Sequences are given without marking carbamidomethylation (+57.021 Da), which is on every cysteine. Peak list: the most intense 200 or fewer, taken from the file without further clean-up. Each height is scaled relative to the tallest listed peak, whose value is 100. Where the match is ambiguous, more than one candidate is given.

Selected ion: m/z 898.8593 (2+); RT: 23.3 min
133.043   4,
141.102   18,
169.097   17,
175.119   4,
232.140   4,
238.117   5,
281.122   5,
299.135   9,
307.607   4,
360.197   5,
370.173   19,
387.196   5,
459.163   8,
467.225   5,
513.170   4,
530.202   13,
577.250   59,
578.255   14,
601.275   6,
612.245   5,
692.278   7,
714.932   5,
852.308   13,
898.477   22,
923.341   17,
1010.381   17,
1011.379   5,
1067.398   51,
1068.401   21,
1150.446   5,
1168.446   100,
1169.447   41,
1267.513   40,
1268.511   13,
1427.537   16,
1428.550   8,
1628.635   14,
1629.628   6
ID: APSNCVTGSACDGCGAGR (99%)
Mods: only the fixed ones; Mass error: +0.2 ppm; Backbone bonds with an ion: 13 of 17; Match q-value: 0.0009; Organism: Dreissena polymorpha; Precursor neutral mass: 1795.704 Da; Termini: one end was not made by the enzyme; Order not shown by the fragments: A1-P2, S3-N4, G13-C14, G15-A16
Peak labels: y12 (1168.45), y6 (577.25), y11 (1067.40), y12 isotope (1169.45), y13 (1267.51), y11 isotope (1068.40), b4 (370.17), a2 (141.10), y9 (923.34), b2 (169.10), y10 (1010.38), y14 (1427.54), y16 (1628.64), y6 isotope (578.26), b5 (530.20), y8 (852.31), y13 isotope (1268.51), internal PSN (299.14), internal PSNC (459.16), y14 isotope (1428.55), y7 (692.28), y16 isotope (1629.63), internal PSN-H2O (281.12), y10 isotope (1011.38), y12-H2O (1150.45), b6-NH3 (612.25), y4 (360.20), b3-H2O (238.12), b5-NH3 (513.17), y2 (232.14), y1 (175.12), imm C(cam) (133.04)

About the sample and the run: The material is from Dreissena polymorpha. enzyme=trypsin. Source instrument: Q Exactive HF.